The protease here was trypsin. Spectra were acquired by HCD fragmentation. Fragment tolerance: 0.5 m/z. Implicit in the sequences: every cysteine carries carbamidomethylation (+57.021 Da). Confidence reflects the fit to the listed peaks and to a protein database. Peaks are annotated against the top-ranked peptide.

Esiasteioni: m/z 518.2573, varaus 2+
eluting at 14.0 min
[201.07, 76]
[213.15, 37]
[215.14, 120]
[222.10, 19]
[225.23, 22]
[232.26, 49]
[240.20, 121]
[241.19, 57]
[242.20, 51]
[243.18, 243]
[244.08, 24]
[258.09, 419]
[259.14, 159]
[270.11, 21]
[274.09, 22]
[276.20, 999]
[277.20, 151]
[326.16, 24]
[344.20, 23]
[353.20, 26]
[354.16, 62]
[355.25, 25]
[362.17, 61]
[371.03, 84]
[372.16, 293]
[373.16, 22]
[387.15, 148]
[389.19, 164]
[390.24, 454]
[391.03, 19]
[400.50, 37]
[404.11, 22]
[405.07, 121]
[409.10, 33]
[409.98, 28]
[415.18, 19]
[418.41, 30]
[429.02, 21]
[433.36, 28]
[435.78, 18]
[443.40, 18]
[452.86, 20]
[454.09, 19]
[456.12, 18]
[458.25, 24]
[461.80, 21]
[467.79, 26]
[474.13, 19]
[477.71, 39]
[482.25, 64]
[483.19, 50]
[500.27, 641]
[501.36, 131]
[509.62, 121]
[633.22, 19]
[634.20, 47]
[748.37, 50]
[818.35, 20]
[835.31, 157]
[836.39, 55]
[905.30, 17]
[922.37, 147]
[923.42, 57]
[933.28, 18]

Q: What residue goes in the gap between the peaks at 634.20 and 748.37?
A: Gap 114.17: asparagine (N), residue mass 114.04.

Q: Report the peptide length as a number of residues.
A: Length: 10 residues.

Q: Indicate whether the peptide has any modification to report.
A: No.

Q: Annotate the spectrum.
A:
m/z 362.17: y3+ +SQK
m/z 433.36: y4+ +A
m/z 634.20: y6+ +NS
m/z 748.37: y7+ +N
m/z 835.31: y8+ +S
m/z 922.37: y9+ +S
m/z 461.80: y9++
m/z 201.07: b2+ +LS
m/z 258.09: y2-NH3+
m/z 344.20: y3-H2O+
m/z 818.35: y8-NH3+
m/z 270.11: b3-H2O+
m/z 836.39: y8+ isotope
m/z 923.42: y9+ isotope

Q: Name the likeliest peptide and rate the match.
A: LSSNNSASQK
Match probability: 99%

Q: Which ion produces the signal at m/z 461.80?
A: The signal at m/z 461.80 is annotated y9++: the last 9 residues (SSNNSASQK), charge 2+.

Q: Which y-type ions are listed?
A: y3, y4, y6, y7, y8 and y9.